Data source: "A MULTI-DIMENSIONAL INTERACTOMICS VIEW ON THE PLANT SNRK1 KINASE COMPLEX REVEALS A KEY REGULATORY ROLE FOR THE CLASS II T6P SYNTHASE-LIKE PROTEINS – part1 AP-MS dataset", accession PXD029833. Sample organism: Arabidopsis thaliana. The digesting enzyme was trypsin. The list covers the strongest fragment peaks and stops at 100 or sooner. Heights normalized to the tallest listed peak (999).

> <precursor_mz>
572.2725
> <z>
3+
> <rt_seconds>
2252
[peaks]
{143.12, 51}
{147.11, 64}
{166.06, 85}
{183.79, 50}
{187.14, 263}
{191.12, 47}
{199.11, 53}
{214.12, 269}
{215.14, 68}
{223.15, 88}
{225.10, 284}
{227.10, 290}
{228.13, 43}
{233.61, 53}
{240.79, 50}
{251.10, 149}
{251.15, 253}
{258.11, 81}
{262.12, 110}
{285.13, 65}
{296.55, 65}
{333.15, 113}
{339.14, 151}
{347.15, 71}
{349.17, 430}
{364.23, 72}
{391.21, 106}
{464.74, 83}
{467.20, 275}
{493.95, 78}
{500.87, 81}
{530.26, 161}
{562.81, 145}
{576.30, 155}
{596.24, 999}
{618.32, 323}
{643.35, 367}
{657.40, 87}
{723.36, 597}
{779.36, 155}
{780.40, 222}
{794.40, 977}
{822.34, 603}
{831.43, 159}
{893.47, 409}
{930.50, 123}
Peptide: SHNQEPEVAFNISDK 99%
Mods: none
Chemical formula: C73H111N21O27
Calculated monoisotopic mass: 1713.7958 Da
Mass error: -0.1 ppm
Explained intensity: 61%
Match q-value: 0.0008
Order taken from the database: S1-H2, N11-I12, S13-D14
Peak assignments: 147.11: y1+, 199.11: internal EP-CO, 225.10: b2+, 227.10: internal EP, 228.13: internal NI, 258.11: internal QE, 262.12: internal FN, 333.15: internal AFN, 339.14: b3+, 347.15: b6++, 349.17: y3+, 467.20: b4+, 576.30: y5+, 596.24: b5+, 723.36: y6+, 794.40: y7+, 822.34: b7+, 893.47: y8+